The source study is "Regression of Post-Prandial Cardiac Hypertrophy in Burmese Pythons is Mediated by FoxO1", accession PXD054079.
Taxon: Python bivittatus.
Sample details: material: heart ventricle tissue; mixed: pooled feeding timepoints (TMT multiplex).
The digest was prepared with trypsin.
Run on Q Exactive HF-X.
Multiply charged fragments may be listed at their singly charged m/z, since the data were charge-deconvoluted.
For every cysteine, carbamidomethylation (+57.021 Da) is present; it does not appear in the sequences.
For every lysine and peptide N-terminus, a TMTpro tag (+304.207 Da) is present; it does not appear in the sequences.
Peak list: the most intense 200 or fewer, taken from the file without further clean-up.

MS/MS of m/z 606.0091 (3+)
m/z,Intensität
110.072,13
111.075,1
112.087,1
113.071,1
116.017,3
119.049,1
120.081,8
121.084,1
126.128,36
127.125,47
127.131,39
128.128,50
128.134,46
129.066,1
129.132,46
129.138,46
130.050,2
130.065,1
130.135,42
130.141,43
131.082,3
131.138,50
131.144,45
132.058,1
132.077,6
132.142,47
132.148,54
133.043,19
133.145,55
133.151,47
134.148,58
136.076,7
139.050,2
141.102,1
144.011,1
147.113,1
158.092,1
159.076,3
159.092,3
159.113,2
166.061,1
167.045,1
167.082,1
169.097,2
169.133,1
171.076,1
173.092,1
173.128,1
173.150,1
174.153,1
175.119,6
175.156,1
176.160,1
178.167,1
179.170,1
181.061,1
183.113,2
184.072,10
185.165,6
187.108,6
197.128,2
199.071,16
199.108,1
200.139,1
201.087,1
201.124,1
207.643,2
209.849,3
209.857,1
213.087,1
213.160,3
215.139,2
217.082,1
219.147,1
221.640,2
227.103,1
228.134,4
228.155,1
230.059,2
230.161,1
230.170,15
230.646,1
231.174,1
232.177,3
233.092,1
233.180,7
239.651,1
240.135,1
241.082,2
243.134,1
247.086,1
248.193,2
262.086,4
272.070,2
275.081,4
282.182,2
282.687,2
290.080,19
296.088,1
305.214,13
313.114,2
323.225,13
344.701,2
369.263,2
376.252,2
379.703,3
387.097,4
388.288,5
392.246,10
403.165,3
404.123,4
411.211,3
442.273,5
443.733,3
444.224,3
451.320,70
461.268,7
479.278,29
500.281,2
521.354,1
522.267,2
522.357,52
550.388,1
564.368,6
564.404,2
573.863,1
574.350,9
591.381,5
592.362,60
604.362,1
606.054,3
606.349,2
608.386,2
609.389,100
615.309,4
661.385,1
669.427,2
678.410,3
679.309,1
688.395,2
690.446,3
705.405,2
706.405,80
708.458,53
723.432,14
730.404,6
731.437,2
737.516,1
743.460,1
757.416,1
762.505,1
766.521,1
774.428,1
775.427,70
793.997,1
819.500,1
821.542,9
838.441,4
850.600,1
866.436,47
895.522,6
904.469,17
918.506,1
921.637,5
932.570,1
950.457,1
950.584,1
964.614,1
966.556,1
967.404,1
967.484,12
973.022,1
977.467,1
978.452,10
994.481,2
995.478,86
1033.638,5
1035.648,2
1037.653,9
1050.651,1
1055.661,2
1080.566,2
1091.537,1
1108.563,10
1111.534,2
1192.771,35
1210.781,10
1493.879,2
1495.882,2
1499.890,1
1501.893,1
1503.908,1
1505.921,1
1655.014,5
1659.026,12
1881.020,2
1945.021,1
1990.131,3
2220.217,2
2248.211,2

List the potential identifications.
SSLNCEIVSAK, probability 99%

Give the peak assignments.
451.320 → y1 +K
522.357 → y2 +A
609.389 → y3 +S
708.458 → y4 +V
821.542 → y5 +I
950.584 → y6 +E
392.246 → b1 +S
479.278 → b2 +S
592.362 → b3 +L
706.405 → b4 +N
866.436 → b5 +C
995.478 → b6 +E
1108.563 → b7 +I
591.381 → y3-H2O
690.446 → y4-H2O
932.570 → y6-H2O
461.268 → b2-H2O
574.350 → b3-H2O
688.395 → b4-H2O
977.467 → b6-H2O
978.452 → b6-NH3
1091.537 → b7-NH3
564.368 → a3
678.410 → a4
838.441 → a5
967.484 → a6
1080.566 → a7
131.082 → int(SA-CO)
159.076 → int(SA)
159.113 → int(VS-CO)
169.097 → int(VS-H2O)
173.128 → int(SL-CO)
183.113 → int(SL-H2O)
185.165 → int(IV-CO)
187.108 → int(VS)
200.139 → int(LN-CO)
201.124 → int(SL)
213.160 → int(IV)
215.139 → int(EI-CO)
228.134 → int(LN)
243.134 → int(EI)
247.086 → int(NC-CO)
262.086 → int(CE-CO)
272.070 → int(CE-H2O)
275.081 → int(NC)
290.080 → int(CE)
403.165 → int(CEI)
404.123 → int(NCE)
133.043 → Imm-C(cam)
305.214 → intact tag
126.128 → reporter
127.125 → reporter
127.131 → reporter
128.128 → reporter
128.134 → reporter
129.132 → reporter
129.138 → reporter
130.135 → reporter
130.141 → reporter
131.138 → reporter
131.144 → reporter
132.142 → reporter
132.148 → reporter
133.145 → reporter
133.151 → reporter
134.148 → reporter

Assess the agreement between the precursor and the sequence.
Calculated m/z 606.0092 implies an error of -0.1 ppm.

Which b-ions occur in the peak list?
b1, b2, b3, b4, b5, b6 and b7.

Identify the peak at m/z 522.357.
m/z 522.357, ion y2, the last 2 residues (AK), charge 1+.